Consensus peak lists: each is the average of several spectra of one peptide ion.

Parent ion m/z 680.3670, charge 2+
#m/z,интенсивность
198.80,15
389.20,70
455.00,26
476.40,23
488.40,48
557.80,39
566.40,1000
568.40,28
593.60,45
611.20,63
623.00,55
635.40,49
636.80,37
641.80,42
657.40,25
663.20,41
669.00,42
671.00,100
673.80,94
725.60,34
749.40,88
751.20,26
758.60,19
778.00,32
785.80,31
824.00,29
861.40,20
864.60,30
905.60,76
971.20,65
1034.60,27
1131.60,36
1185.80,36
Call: LDPEGVNFVTIR - 99%
Mods: none
Calculated monoisotopic mass: 1358.7194 Da
Matched intensity: 67%
Fragment ions: y10^2 566.40, precursor-H2O^2 671.00, y6 749.40, y8 905.60, y3 389.20, b6 611.20, y5 635.40, y4 488.40, y10 1131.60, b11 1185.80, y9 1034.60

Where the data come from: Organism of origin: Danio rerio. Fragmentation mode: CID. Fragments were measured at unit resolution, so match them within 0.5 m/z.